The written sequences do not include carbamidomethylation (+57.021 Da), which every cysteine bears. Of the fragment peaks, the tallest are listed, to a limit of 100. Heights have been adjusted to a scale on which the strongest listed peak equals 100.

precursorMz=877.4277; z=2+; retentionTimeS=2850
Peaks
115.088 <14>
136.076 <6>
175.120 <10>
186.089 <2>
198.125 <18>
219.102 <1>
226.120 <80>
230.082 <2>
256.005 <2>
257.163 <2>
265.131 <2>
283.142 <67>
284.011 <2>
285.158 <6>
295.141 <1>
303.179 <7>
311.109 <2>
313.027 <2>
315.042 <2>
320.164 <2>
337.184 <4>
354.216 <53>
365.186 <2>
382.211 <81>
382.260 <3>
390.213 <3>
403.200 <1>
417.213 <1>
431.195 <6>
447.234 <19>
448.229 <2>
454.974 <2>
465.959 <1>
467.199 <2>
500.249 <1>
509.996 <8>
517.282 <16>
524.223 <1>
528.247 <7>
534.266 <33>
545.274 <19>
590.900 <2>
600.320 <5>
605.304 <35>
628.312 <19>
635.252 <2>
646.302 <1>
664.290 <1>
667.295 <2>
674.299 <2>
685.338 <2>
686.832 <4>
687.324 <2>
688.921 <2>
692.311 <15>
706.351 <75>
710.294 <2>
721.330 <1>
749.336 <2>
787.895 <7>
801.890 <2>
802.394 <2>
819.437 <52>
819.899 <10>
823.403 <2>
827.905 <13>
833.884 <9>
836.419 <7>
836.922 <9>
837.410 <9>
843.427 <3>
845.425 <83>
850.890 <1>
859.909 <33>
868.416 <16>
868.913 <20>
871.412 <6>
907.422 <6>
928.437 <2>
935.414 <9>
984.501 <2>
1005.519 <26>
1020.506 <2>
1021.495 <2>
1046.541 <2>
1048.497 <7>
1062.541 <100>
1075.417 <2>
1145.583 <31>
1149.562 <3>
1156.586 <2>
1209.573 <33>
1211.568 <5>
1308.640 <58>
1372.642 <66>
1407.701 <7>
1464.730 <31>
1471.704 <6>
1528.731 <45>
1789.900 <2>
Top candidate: PQGVYM(+15.99)GWLTASGSGAR, 99%
Mods: oxidation on M6 | Error: +8.8 ppm | Matched intensity: 86% | Source protein: Major facilitator superfamily domain-containing protein 8 (MFSD8, Q8NHS3) | Protein's organism: Homo sapiens | Precursor neutral mass: 1752.841 Da
Peaks accounted for:
1062.54: y11
845.43: p-CH4SO++
382.21: b4
226.12: b2
706.35: y8
283.14: b3
1372.64: y13
1308.64: y13-CH4SO
354.22: a4
819.44: y9
1528.73: y15
605.30: y7
1209.57: y12
534.27: y6
1145.58: y12-CH4SO
1464.73: y15-CH4SO
1005.52: y10
868.91: p-NH3++
628.31: b6-CH4SO
447.23: y5
545.27: b5
198.13: a2
868.42: p-H2O++
517.28: a5
692.31: b6
175.12: y1
819.90: y16-H2O++
935.41: b8
1407.70: y14-CH4SO
303.18: y3
1048.50: b9
528.25: b5-NH3
1471.70: y14
136.08: immonium Y
285.16: internal-QGV
871.41: b8-CH4SO
907.42: a8
390.21: y4
984.50: b9-CH4SO
320.16: internal-GVY
311.11: internal-YM(+15.99)
186.09: internal-QG
365.19: b4-NH3
467.20: internal-GVYM(+15.99)
749.34: b7
1156.59: b11-CH4SO
1020.51: a9
685.34: b7-CH4SO
674.30: b6-H2O
265.13: b3-H2O

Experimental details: The biological material was derived from Homo sapiens. Protease: trypsin. The spectra were recorded with HCD fragmentation.